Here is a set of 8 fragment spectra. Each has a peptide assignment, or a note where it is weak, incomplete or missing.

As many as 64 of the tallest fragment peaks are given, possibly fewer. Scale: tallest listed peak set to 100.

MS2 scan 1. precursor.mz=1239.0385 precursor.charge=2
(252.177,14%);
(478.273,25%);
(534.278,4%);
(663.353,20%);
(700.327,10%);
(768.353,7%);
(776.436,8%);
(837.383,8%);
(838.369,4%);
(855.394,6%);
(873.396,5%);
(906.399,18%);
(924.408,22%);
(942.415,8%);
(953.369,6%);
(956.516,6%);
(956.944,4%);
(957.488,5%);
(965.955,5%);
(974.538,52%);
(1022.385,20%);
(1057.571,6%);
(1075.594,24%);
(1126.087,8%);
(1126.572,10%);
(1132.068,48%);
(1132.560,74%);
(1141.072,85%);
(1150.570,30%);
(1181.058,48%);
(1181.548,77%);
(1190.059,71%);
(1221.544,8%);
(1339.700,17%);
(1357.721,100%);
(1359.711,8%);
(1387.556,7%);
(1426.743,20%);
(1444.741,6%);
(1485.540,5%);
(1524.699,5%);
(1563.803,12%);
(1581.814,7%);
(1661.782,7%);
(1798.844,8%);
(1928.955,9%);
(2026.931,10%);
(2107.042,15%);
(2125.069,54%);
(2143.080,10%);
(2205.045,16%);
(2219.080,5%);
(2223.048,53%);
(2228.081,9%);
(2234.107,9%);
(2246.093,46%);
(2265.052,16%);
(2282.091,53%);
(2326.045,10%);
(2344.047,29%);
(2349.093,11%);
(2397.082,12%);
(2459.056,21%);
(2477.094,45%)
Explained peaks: 252.177 y2 +AR[+6.0201], 478.273 y4 +PE, 663.353 y6 +GQ, 776.436 y7 +L, 974.538 y9 +PT, 1075.594 y10 +T, 1357.721 y13 +PGQ, 1661.782 y15 +HS[+79.9663], 1798.844 y16 +H, 956.944 y17^2+ +N, 2026.931 y18 +N, 2223.048 y20 +PV, 953.369 b8, 1057.571 y10-H2O, 1339.700 y13-H2O, 1426.743 y14-H3PO4, 1563.803 y15-H3PO4, 1928.955 y18-H3PO4, 2125.069 y20-H3PO4, 2205.045 y20-H2O, 855.394 b8-H3PO4, 1022.385 b9-H3PO4, 1485.540 b13-H2O, 1190.059 p-H3PO4^2+, 2477.094 p
Rank 1: SS[+79.9663]PVNNHHS[+79.9663]PGQTPTLGQPEAR[+6.0201]
Reliability: leaning, 75%
Competing matches: S[+79.9663]SPVNNHHS[+79.9663]PGQTPTLGQPEAR[+6.0201] (doubtful, 25%)
The site of the modification is ambiguous.

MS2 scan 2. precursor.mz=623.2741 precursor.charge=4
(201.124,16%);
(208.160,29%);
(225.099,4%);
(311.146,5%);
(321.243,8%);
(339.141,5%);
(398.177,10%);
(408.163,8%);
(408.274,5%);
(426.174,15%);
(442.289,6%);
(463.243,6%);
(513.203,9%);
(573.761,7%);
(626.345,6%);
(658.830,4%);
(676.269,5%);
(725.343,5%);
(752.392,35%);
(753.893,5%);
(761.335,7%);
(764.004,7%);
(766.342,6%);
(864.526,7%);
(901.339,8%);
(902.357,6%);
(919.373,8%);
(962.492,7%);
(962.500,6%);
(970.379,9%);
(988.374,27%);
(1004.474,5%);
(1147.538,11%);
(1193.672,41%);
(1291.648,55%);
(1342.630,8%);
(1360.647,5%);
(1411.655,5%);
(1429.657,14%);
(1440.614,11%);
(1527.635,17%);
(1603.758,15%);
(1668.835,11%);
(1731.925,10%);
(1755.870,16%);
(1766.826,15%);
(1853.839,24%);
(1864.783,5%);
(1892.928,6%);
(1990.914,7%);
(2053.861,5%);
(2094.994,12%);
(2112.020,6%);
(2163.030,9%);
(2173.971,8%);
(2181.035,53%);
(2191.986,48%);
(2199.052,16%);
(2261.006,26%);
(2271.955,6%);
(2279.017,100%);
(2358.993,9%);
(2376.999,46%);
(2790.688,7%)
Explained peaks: 208.160 y2 +GK[+4.0251], 321.243 y3 +I, 408.274 y4 +S, 752.392 y7 +PC[+57.0215]S, 1291.648 y11, 1864.783 y16, 2376.999 y22, 201.124 b2 +LS, 902.357 y8-NH3, 1193.672 y11-H3PO4, 1603.758 y15-H3PO4, 1766.826 y16-H3PO4, 1853.839 y17-H3PO4, 1990.914 y18-H3PO4, 2191.986 y21-H3PO4, 2271.955 y21-H2O, 2279.017 y22-H3PO4, 2358.993 y22-H2O, 1360.647 b14-H3PO4, 1440.614 b14-H2O, 225.099 int(SH), 339.141 int(GGSH)
Rank 1: LSGGSHSYGGES[+79.9663]PR[+6.0201]LS[+79.9663]PC[+57.0215]SSIGK[+4.0251]
Reliability: fairly confident, 90%
Competing matches: LSGGSHS[+79.9663]YGGESPR[+6.0201]LS[+79.9663]PC[+57.0215]SSIGK[+4.0251] (doubtful, 5%)
The site of the modification is ambiguous.

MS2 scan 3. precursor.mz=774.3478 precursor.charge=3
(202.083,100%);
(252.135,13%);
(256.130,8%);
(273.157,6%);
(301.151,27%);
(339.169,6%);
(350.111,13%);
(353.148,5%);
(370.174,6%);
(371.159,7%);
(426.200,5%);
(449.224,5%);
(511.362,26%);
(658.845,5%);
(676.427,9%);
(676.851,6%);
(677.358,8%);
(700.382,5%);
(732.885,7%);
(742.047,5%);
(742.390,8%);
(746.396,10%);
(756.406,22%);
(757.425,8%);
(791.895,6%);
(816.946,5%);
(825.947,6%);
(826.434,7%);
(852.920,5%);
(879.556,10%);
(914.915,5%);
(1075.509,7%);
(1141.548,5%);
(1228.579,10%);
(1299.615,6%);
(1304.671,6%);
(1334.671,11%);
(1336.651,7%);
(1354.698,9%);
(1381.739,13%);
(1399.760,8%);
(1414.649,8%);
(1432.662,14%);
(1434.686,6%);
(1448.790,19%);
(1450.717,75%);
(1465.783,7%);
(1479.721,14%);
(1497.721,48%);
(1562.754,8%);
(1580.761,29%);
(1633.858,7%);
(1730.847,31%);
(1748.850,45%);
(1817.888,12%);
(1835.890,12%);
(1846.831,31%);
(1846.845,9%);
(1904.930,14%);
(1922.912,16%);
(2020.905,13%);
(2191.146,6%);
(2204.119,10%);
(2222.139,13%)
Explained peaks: 511.362 y4, 1141.548 y10, 1228.579 y11 +S, 1299.615 y12 +A, 1497.721 y14 +PT, 1846.831 y17 +PAT[+79.9663], 2020.905 y19 +SS, 202.083 b2 +SN, 301.151 b3 +V, 1399.760 y14-H3PO4, 1479.721 y14-H2O, 700.382 y14-H3PO4^2+, 1580.761 y15-H3PO4, 1748.850 y17-H3PO4, 914.915 y17-H2O^2+, 1835.890 y18-H3PO4, 1922.912 y19-H3PO4, 370.174 b4-H2O, 371.159 b4-NH3, 273.157 a3, 256.130 int(SPA), 350.111 int(PAT[+79.9663])
Rank 1: SNVSSPAT[+79.9663]PTASSSSSTT[+79.9663]PTR[+6.0201]K[+4.0251]
Reliability: doubtful, 20%
Competing matches: SNVSSPAT[+79.9663]PTASSSS[+79.9663]STTPTR[+6.0201]K[+4.0251] (doubtful, 10%); SNVSSPAT[+79.9663]PTASSSSS[+79.9663]TTPTR[+6.0201]K[+4.0251] (doubtful, 10%); SNVSSPAT[+79.9663]PTASSS[+79.9663]SSTTPTR[+6.0201]K[+4.0251] (doubtful, 10%); anything else (tentative, 50%)
The site of the modification is ambiguous.

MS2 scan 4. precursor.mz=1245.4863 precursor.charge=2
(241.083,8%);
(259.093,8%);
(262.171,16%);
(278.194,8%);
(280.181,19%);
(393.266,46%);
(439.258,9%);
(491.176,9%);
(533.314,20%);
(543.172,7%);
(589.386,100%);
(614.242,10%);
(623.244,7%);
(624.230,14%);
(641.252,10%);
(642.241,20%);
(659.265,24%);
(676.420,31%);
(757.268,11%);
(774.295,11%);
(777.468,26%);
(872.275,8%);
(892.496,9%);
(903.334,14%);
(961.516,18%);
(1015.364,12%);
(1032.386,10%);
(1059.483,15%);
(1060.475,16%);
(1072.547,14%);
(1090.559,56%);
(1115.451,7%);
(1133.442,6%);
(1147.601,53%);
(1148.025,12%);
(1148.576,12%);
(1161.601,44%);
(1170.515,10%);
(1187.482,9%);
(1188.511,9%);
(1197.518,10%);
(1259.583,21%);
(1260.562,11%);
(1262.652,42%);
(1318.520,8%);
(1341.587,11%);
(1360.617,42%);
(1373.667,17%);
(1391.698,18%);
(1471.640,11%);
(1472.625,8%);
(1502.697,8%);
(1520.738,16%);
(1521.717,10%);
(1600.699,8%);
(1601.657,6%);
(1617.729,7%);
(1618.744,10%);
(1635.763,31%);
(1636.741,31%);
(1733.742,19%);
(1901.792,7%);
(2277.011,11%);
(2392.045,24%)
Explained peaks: 280.181 y2 +EK[+4.0251], 393.266 y3 +L, 589.386 y5 +PV, 676.420 y6 +S, 777.468 y7 +T, 892.496 y8 +D, 1059.483 y9 +S[+79.9663], 1259.583 y11 +AE, 1360.617 y12 +T, 1733.742 y15 +DEE, 491.176 b5, 872.275 b8 +S[+79.9663]VD, 262.171 y2-H2O, 961.516 y9-H3PO4, 1090.559 y10-H3PO4, 1170.515 y10-H2O, 1161.601 y11-H3PO4, 1262.652 y12-H3PO4, 1391.698 y13-H3PO4, 1471.640 y13-H2O, 1472.625 y13-NH3, 1520.738 y14-H3PO4, 1600.699 y14-H2O, 1601.657 y14-NH3, 1635.763 y15-H3PO4, 659.265 b7-H3PO4, 774.295 b8-H3PO4, 903.334 b9-H3PO4, 1032.386 b10-H3PO4, 1133.442 b11-H3PO4, 241.083 int(EE-H2O), 259.093 int(EE), 439.258 int(PVLE)
Rank 1: SSSNDS[+79.9663]VDEETAES[+79.9663]DTSPVLEK[+4.0251]
Reliability: fairly confident, 85%
Competing matches: SS[+79.9663]SNDSVDEETAES[+79.9663]DTSPVLEK[+4.0251] (doubtful, 5%)
The site of the modification is ambiguous.

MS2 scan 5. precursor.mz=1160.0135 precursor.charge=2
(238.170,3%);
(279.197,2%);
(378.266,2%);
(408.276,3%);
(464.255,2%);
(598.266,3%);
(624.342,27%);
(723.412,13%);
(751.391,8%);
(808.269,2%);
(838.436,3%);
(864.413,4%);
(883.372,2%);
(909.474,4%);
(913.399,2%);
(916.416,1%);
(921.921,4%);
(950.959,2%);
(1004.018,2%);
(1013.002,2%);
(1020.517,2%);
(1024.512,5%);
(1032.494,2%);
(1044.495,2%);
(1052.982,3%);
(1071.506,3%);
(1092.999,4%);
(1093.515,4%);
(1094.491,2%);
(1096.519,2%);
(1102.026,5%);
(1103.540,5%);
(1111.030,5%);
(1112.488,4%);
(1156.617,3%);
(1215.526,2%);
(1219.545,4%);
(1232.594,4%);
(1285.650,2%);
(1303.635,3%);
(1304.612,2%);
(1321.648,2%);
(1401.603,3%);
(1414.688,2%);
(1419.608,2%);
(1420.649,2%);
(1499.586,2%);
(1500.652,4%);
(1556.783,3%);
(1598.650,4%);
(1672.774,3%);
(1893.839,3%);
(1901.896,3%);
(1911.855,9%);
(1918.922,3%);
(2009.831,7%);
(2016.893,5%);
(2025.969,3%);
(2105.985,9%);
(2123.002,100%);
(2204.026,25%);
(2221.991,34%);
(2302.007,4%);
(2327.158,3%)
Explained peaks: 238.170 y2 +SK[+4.0251], 408.276 y4 +GI, 751.391 y8, 1219.545 y12, 1672.774 y17, 2016.893 y20 +PSC[+57.0215], 1020.517 y11-H3PO4, 1321.648 y14-H3PO4, 1918.922 y20-H3PO4, 1111.030 p-H3PO4^2+
Rank 1: QSSPSC[+57.0215]GPVAETSS[+79.9663]IGNGDGISK[+4.0251]
Reliability: tentative, 40%
Competing matches: QSSPSC[+57.0215]GPVAETS[+79.9663]SIGNGDGISK[+4.0251] (doubtful, 35%); QSSPSC[+57.0215]GPVAET[+79.9663]SSIGNGDGISK[+4.0251] (doubtful, 5%); anything else (doubtful, 20%)
The site of the modification is ambiguous.

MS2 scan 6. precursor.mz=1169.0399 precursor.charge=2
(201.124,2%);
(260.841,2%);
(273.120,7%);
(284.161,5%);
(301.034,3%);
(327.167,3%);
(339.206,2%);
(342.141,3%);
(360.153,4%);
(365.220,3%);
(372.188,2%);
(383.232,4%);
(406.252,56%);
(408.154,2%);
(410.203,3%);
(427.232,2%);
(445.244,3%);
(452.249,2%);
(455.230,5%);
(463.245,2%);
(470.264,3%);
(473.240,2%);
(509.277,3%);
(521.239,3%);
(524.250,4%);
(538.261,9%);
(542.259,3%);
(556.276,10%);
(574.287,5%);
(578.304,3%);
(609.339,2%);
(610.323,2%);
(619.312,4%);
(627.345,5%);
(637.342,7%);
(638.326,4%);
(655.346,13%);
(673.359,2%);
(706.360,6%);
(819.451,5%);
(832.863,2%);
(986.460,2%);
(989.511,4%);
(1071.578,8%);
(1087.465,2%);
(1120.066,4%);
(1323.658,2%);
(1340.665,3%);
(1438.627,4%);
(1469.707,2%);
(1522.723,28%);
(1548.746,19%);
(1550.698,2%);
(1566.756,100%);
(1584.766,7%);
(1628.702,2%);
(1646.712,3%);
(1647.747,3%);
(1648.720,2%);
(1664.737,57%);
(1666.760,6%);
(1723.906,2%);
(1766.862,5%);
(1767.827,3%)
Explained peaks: 406.252 y3 +PQR[+6.0201], 578.304 y5 +GD, 706.360 y6 +Q, 819.451 y7 +I, 1438.627 y12, 1664.737 y14 +PE, 832.863 y14^2+, 273.120 b3 +SGQ, 360.153 b4 +S, 473.240 b5 +L, 574.287 b6 +T, 673.359 b7 +V, 986.460 b10 +PES, 989.511 y9-H3PO4, 1340.665 y12-H3PO4, 1469.707 y13-H3PO4, 1566.756 y14-H3PO4, 1646.712 y14-H2O, 1766.862 y16-H3PO4, 342.141 b4-H2O, 455.230 b5-H2O, 556.276 b6-H2O, 655.346 b7-H2O, 445.244 a5, 1120.066 p-H3PO4^2+, 201.124 int(SL)
Rank 1: SGQSLTVPESTYTS[+79.9663]IQGDPQR[+6.0201]
Reliability: fairly confident, 85%
Competing matches: SGQSLTVPESTYT[+79.9663]SIQGDPQR[+6.0201] (doubtful, 10%)
The site of the modification is ambiguous.

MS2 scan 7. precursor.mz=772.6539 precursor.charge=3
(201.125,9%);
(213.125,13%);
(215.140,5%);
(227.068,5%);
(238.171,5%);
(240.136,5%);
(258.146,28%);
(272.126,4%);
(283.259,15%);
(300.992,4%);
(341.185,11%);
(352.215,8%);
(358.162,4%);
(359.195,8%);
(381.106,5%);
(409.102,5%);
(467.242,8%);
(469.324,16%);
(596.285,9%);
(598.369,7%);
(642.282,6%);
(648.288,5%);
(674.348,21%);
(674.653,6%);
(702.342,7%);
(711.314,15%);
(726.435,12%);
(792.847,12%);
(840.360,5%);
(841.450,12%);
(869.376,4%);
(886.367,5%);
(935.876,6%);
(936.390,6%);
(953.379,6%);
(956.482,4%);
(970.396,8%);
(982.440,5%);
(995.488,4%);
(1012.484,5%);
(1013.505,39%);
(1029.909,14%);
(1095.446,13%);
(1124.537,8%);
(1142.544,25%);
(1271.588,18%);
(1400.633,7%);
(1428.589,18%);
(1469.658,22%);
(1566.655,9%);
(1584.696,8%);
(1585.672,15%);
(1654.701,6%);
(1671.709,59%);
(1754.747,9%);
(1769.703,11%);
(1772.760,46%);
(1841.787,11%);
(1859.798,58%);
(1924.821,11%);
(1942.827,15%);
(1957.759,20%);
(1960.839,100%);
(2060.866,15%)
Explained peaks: 283.259 y2 +K[+4.0251]K[+4.0251], 469.324 y4 +GE, 598.369 y5 +E, 726.435 y6 +Q, 841.450 y7 +D, 956.482 y8 +D, 1013.505 y9 +G, 1142.544 y10 +E, 1271.588 y11 +E, 1400.633 y12 +E, 1769.703 y15 +SDS[+79.9663], 935.876 y16^2+ +T, 1957.759 y17 +S, 1029.909 y18^2+ +T, 258.146 b3 +TGV, 359.195 b4 +T, 995.488 y9-H2O, 1124.537 y10-H2O, 1469.658 y13-H3PO4, 1584.696 y14-H3PO4, 792.847 y14-H3PO4^2+, 1671.709 y15-H3PO4, 1772.760 y16-H3PO4, 1859.798 y17-H3PO4, 970.396 y17-H2O^2+, 1960.839 y18-H3PO4, 240.136 b3-H2O, 341.185 b4-H2O, 201.125 int(VT)
Rank 1: TGVTSTSDS[+79.9663]EEEGDDQEGEK[+4.0251]K[+4.0251]
Reliability: fairly confident, 90%
Competing matches: TGVTSTS[+79.9663]DSEEEGDDQEGEK[+4.0251]K[+4.0251] (doubtful, 5%)
The site of the modification is ambiguous.

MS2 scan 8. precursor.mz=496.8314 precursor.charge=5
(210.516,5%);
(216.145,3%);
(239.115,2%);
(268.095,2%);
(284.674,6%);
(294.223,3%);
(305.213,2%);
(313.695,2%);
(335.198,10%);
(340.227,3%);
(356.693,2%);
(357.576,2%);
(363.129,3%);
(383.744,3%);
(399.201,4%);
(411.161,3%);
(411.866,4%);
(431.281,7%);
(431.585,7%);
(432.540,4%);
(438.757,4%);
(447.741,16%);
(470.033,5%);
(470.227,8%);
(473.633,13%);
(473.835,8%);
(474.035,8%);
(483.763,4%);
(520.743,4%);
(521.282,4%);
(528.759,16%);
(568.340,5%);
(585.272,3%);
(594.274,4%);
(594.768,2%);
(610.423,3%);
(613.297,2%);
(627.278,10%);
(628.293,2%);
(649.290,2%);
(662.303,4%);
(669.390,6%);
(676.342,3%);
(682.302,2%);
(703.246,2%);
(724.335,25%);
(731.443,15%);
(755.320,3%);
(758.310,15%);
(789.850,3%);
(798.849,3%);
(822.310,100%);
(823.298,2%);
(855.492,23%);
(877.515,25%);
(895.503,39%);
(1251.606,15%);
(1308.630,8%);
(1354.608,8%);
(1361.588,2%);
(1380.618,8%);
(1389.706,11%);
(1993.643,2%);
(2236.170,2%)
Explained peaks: 294.223 y2 +IR[+6.0201], 431.281 y3 +H, 216.145 y3^2+, 568.340 y4 +H, 284.674 y4^2+, 669.390 y5 +T, 335.198 y5^2+, 855.492 y7 +SV, 521.282 y9^2+ +GE, 356.693 b5^2+, 528.759 b8^2+ +QTD, 483.763 y8-H2O^2+
Rank 1: ER[+6.0201]R[+6.0201]EEQTDTS[+79.9663]DGESVTHHIR[+6.0201]
Reliability: fairly confident, 85%
Competing matches: anything else (doubtful, 15%)

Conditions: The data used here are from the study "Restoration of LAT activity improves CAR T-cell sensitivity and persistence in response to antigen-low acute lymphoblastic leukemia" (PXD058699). Taxonomy: Homo sapiens. For digestion, trypsin was used. Tandem mass spectra were obtained on Q Exactive HF-X. Fragments with a clear isotope pattern were recalculated as singly charged ions.